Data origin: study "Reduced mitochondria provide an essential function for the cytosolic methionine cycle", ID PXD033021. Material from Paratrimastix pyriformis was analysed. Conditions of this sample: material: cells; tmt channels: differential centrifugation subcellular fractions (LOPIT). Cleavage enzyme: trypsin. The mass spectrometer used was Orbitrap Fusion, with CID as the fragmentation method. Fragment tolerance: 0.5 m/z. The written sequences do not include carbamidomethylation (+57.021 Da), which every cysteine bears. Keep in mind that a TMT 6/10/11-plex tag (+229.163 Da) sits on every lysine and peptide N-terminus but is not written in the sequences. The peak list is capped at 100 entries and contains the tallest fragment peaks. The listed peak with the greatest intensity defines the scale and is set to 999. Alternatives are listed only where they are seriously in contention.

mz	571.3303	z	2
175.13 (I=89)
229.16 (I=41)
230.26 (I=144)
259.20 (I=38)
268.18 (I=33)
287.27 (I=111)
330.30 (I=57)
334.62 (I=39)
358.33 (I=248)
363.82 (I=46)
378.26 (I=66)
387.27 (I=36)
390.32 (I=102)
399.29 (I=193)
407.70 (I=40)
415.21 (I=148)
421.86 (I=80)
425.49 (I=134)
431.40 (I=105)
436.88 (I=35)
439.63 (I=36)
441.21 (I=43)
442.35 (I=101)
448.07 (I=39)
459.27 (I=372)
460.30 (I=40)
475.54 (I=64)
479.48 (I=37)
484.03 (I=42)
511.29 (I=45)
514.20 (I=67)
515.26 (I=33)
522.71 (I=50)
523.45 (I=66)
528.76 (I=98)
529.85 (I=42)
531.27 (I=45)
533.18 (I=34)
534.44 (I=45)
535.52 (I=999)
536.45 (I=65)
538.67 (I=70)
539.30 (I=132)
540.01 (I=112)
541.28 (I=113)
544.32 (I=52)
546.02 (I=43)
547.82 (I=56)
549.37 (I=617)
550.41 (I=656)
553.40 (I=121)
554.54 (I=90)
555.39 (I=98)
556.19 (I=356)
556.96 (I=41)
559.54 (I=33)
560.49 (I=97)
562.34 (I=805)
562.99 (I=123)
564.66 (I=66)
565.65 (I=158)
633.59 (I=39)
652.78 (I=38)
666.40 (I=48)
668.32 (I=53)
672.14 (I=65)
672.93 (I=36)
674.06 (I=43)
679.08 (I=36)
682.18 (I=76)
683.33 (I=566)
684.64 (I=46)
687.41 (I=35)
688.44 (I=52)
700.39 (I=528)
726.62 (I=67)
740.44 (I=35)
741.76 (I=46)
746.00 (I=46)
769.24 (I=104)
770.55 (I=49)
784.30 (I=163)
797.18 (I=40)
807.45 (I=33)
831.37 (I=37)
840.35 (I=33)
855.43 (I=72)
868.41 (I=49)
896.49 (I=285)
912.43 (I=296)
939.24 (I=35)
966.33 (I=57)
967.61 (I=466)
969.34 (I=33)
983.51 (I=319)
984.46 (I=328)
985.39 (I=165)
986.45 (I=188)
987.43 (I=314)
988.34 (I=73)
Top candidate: GATPGSPVAR, 99%
Modifications: only the fixed ones | Calculated mass: 1140.6454 Da | Error: +0.6 ppm | Explained intensity: 35% | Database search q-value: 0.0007 | Organism: Paratrimastix pyriformis | Neutral mass: 1140.646 Da | Order taken from the database: G5-S6, P7-V8
Identified fragments: 175.13 (y1), 442.35 (y4), 683.33 (y7), 784.30 (y8), 855.43 (y9), 287.27 (b1), 358.33 (b2), 459.27 (b3), 556.19 (b4), 700.39 (b6), 896.49 (b8), 967.61 (b9), 229.16 (y2-NH3), 511.29 (y5-H2O), 441.21 (b3-H2O), 259.20 (a1), 330.30 (a2), 431.40 (a3), 562.34 (parent-H2O²⁺), 460.30 (b3 13C)